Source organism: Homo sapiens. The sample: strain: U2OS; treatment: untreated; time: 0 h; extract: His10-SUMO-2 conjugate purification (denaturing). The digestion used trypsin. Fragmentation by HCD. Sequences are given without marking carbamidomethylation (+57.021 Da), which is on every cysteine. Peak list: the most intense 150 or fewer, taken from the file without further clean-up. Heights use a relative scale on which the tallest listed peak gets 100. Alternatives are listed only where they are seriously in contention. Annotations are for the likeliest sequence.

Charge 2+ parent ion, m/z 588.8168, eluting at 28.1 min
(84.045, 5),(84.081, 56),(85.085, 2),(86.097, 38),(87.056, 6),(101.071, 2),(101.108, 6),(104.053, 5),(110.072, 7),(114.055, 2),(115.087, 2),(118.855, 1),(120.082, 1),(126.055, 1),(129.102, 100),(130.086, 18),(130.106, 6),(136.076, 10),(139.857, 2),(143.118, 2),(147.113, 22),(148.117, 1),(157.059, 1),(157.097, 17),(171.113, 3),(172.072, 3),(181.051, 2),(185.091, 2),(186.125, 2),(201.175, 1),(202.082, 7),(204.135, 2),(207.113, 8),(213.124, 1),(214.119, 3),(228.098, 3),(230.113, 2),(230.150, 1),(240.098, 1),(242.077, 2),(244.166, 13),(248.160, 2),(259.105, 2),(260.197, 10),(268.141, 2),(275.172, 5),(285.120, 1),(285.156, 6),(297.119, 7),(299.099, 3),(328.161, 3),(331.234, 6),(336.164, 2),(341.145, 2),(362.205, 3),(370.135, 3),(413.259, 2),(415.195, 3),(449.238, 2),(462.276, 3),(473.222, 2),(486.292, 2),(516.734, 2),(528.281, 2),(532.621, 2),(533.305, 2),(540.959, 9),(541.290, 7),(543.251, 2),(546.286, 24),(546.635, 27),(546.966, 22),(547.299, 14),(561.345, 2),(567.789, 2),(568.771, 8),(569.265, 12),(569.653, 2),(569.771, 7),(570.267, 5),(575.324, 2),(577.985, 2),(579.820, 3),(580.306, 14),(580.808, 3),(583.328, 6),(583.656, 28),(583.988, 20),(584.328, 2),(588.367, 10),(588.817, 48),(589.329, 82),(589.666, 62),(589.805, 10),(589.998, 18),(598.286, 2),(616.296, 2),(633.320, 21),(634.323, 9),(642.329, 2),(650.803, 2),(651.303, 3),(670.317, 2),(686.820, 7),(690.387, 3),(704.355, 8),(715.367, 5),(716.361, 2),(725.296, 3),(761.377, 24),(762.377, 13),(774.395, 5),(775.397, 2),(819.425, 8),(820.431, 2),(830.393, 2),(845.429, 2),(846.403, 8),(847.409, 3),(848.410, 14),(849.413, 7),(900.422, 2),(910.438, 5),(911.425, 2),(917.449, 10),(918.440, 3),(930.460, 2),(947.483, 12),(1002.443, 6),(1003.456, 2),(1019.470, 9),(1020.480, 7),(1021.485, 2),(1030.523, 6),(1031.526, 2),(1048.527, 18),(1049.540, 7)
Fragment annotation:
  84.045 Imm-E-H2O
  84.081 Imm-K-NH3
  85.085 Imm-K-NH3+i
  86.097 Imm-L/I
  101.071 Imm-Q
  101.108 a1
  104.053 Imm-M
  129.102 y1-H2O
  130.086 y1-NH3
  130.106 y1-H2O+i
  147.113 y1
  148.117 y1+i
  213.124 b2-NH3
  230.150 b2
  260.197 y2
  331.234 y3
  415.195 b7-NH3^2
  462.276 y4
  561.345 y5
  579.820 prec-H2O^2
  580.306 prec-NH3^2
  580.808 prec-NH3^2+i
  588.817 prec^2
  598.286 b5-H2O
  616.296 b5
  690.387 y6
  715.367 b6
  819.425 y7
  820.431 y7+i
  846.403 b7
  847.409 b7+i
  900.422 b8-NH3
  917.449 b8
  930.460 y8-NH3
  947.483 y8
  1030.523 b9
  1031.526 b9+i
  1048.527 y9
Proposed sequence: KTQEEVMALK 99%
Molecular formula: C50H89N13O17S; Monoisotopic mass: 1175.6220 Da; Precursor error: -2.5 ppm; Explained intensity: 38%; Cleavages seen: 9 of 9; Taxon: Homo sapiens; Residues whose order the peaks leave open: none